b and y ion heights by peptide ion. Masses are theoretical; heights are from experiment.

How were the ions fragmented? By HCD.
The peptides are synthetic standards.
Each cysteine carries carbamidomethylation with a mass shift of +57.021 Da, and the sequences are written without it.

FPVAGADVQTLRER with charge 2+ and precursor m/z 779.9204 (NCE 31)
175.119 | 0.650 y1
245.128 | 0.575 b2
304.162 | 0.104 y2
344.197 | 0.352 b3
415.234 | 0.261 b4
451.264 | 1.000 y7++
508.778 | 0.065 y8++
543.293 | 0.083 b6
544.296 | 0.063 y9++
572.807 | 0.127 y10++
608.326 | 0.294 y11++
657.860 | 0.309 y12++
658.320 | 0.798 b7
674.394 | 0.090 y5
706.386 | 0.917 y13++
802.453 | 0.134 y6
901.521 | 0.932 y7
1016.548 | 0.124 y8
1087.585 | 0.084 y9
1144.607 | 0.273 y10
1215.644 | 0.191 y11
1314.712 | 0.104 y12
1384.722 | 0.233 b13

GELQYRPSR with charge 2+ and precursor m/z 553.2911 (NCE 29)
175.119 | 0.179 y1
187.071 | 0.152 b2
262.151 | 0.010 y2
300.155 | 0.083 b3
339.688 | 0.038 y5++
359.204 | 0.283 y3
403.717 | 0.043 y6++
428.214 | 0.032 b4
460.259 | 1.000 y7++
515.305 | 0.019 y4
524.780 | 0.023 y8++
591.277 | 0.009 b5
678.368 | 0.022 y5
747.378 | 0.156 b6
806.427 | 0.031 y6
931.463 | 0.104 b8

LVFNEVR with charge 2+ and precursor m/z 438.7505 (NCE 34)
175.119 | 0.204 y1
213.160 | 0.139 b2
274.187 | 0.189 y2
332.674 | 0.016 y5++
403.230 | 0.052 y3
517.273 | 0.169 y4
664.341 | 1.000 y5
763.410 | 0.130 y6

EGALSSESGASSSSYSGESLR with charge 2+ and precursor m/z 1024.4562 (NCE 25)
175.119 | 0.126 y1
187.071 | 0.056 b2
258.108 | 0.495 b3
288.203 | 0.066 y2
371.193 | 0.120 b4
375.235 | 0.228 y3
458.225 | 0.139 b5
504.278 | 0.050 y4
545.257 | 0.072 b6
561.299 | 0.250 y5
644.294 | 0.011 y13++
648.331 | 0.426 y6
674.299 | 0.128 b7
687.810 | 0.030 y14++
752.332 | 0.011 y15++
761.331 | 0.101 b8
795.848 | 0.043 y16++
811.394 | 0.226 y7
818.353 | 0.042 b9
839.364 | 0.089 y17++
889.390 | 0.171 b10
895.906 | 0.125 y18++
898.427 | 0.330 y8
931.424 | 0.050 y19++
959.935 | 0.014 y20++
976.422 | 0.088 b11
985.458 | 0.422 y9
1063.454 | 0.034 b12
1072.491 | 0.543 y10
1150.486 | 0.018 b13
1159.523 | 1.000 y11
1230.560 | 0.313 y12
1237.518 | 0.022 b14
1287.581 | 0.759 y13
1374.613 | 0.952 y14
1400.581 | 0.025 b15
1487.613 | 0.017 b16
1503.656 | 0.312 y15
1590.688 | 0.488 y16
1673.677 | 0.020 b18
1677.720 | 0.520 y17
1790.804 | 0.013 y18
1873.793 | 0.012 b20

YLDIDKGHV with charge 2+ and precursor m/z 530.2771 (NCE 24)
118.086 | 0.023 y1
255.145 | 0.017 y2
277.155 | 0.308 b2
312.167 | 0.027 y3
392.182 | 0.182 b3
440.262 | 0.076 y4
448.745 | 0.196 y8++
471.738 | 0.246 b8++
505.266 | 0.024 b4
555.289 | 0.156 y5
620.293 | 0.037 b5
668.373 | 0.159 y6
783.400 | 1.000 y7
896.484 | 0.096 y8
942.468 | 0.035 b8

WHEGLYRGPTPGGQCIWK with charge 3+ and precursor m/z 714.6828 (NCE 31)
147.113 | 0.205 y1
324.146 | 1.000 b2
333.192 | 0.548 y2
446.276 | 0.037 y3
453.188 | 0.250 b3
473.234 | 0.039 y8++
599.294 | 0.036 b10++
606.307 | 0.029 y4
623.294 | 0.055 b5
676.331 | 0.034 b12++
704.841 | 0.027 b13++
760.377 | 0.200 y13++
768.871 | 0.116 b14++
845.430 | 0.500 y15++
848.408 | 0.032 y7
848.886 | 0.124 b15++
905.428 | 0.091 b16++
909.951 | 0.958 y16++
945.461 | 0.198 y8
978.481 | 0.131 y17++

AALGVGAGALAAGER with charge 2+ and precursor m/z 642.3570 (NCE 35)
143.081 | 0.140 b2
175.119 | 0.193 y1
256.166 | 0.124 b3
304.162 | 0.018 y2
313.187 | 0.459 b4
361.183 | 0.092 y3
372.704 | 0.002 y8++
408.222 | 0.007 y9++
412.255 | 0.033 b5
432.220 | 0.122 y4
436.733 | 0.004 y10++
469.277 | 0.024 b6
503.257 | 0.162 y5
514.778 | 0.002 y12++
540.314 | 0.010 b7
571.320 | 0.003 y13++
597.336 | 0.010 b8
616.341 | 0.139 y6
668.373 | 0.008 b9
687.378 | 0.083 y7
744.400 | 0.386 y8
781.457 | 0.001 b10
815.437 | 0.184 y9
872.458 | 1.000 y10
971.527 | 0.131 y11
1028.548 | 0.290 y12
1141.632 | 0.027 y13